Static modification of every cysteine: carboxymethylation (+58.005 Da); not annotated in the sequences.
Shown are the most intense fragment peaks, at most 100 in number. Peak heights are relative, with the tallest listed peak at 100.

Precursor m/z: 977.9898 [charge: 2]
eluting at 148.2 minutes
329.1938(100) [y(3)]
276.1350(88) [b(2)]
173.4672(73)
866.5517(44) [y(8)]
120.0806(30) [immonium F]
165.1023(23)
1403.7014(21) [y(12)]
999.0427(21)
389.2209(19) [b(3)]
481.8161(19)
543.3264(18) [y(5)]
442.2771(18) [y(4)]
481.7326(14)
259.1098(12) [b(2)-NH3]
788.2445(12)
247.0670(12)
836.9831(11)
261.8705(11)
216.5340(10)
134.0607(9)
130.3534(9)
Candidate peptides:
* FQIYFDNCPLLTIPGR	90%
Modified residues: only the fixed ones | Formula: C91H135N21O25S | Mass error: -0.4 ppm | Matched intensity: 61% | Source protein: ATP-dependent RNA helicase DHX15 (DHX15, O43143) | Organism: Homo sapiens | Measured neutral mass: 1953.965 Da

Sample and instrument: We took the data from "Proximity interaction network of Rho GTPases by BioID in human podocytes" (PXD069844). Sample origin: Homo sapiens. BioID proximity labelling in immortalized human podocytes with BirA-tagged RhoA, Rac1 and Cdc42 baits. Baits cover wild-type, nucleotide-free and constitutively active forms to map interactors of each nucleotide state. Doxycycline-induced BirA-Rho GTPase, 50 uM biotin 16 h, RIPA lysis, streptavidin pulldown, gel stacking band, trypsin digestion, nanoLC 3 h gradient, Orbitrap Fusion HCD, Mascot search. Sample conditions: material: immortalized podocytes, streptavidin pulldown. Proteolytic enzyme: trypsin. Source instrument: Orbitrap Fusion.